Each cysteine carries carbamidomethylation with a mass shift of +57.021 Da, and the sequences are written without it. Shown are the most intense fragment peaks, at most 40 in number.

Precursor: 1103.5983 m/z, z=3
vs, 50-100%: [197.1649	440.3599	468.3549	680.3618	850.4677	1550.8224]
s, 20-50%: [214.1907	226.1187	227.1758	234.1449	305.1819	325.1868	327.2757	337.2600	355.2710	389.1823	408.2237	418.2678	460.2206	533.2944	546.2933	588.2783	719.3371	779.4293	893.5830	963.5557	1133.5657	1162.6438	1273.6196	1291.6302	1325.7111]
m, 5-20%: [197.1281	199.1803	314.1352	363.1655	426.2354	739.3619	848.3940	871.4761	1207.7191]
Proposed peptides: {"KIILPVGATPTDYNKFPQYAQIAVFDIASK": 0.90}
Elemental formula: C156H242N36O43
Precursor error: -3.8 ppm
Explained intensity: 79%
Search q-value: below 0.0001
From protein: Hypothetical lipoprotein (Fjoh_3180, A5FF18)
Position in protein: 190-219
Precursor neutral mass: 3307.773 Da
Residues the ladder does not order: K1-I3, P5-T9, P10-F16, P17-Q18, A20-Q21, S29-K30
Peak assignments: y2 at 234.1449 | y3 at 305.1819 | y4 at 418.2678 | y5 at 533.2944 | y6 at 680.3618 | y7 at 779.4293 | y8 at 850.4677 | y9 at 963.5557 | y11 at 1162.6438 | y12 at 1325.7111 | y14 at 1550.8224 | b3 at 355.2710 | b4 at 468.3549 | b9 at 893.5830 | b3-18 at 337.2600 | b16-17^2+ at 871.4761 | a2 at 214.1907 | a3 at 327.2757 | a4 at 440.3599 | internal PV at 197.1281 | internal II-28 at 199.1803 | internal PQ at 226.1187 | internal II at 227.1758 | internal PTD at 314.1352 | internal PVGA at 325.1868 | internal QYA at 363.1655 | internal PQY at 389.1823 | internal PVGAT at 426.2354 | internal PQYA at 460.2206 | internal PQYAQ at 588.2783 | internal PTDYNK at 719.3371

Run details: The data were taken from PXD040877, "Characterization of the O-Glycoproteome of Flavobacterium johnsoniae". The sample originates from Flavobacterium johnsoniae UW101. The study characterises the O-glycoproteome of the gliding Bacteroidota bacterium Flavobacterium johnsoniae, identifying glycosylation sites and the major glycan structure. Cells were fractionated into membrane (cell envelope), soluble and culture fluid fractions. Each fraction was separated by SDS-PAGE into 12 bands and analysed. Sample details: strain: UW101; extract: SDS-PAGE gel bands, trypsin digest. Digestion of the proteins employed trypsin. Mass spectrometer: Orbitrap Fusion Lumos.